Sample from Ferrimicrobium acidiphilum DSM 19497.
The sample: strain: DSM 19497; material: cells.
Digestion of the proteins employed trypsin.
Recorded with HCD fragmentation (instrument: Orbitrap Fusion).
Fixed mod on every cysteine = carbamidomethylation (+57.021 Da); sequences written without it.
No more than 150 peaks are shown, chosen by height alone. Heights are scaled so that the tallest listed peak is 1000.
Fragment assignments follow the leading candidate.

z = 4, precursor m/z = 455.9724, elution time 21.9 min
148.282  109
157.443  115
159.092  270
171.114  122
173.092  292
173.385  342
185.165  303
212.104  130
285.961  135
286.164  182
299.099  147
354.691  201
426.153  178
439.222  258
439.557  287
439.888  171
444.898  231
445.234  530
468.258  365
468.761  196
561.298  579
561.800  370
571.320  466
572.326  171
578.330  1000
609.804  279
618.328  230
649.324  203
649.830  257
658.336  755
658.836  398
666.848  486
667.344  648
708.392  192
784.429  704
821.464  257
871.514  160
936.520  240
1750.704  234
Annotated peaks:
- y5, 571.32
- y5++, 286.16
- y6 +H, 708.39
- y6++, 354.69
- y7 +L, 821.46
- y8++ +N, 468.26
- y9++ +W, 561.30
- y10++ +N, 618.33
- y11++ +P, 666.85
- y11+++, 444.90
- b2 +TA, 173.09
- y10-NH3++, 609.80
- y11-NH3++, 658.34
- int NP, 212.10
- imm(W), 159.09
- y8++ M+1, 468.76
- y9++ M+1, 561.80
- y5 M+1, 572.33
- y11-NH3++ M+1, 658.84
- y11++ M+1, 667.34
Match: TADSNPNWNLHHLSSK (confidence 99%)
Mods: none
Calculated mass: 1819.8602 Da
Precursor mass error: +0.2 ppm
Intensity explained: 55%
Backbone bonds with an ion: 8 of 15
Protein: Glutamate decarboxylase (gadB, A0A0D8FW59)
Residues: 383-398
Protein's organism: Ferrimicrobium acidiphilum
Neutral mass: 1819.860 Da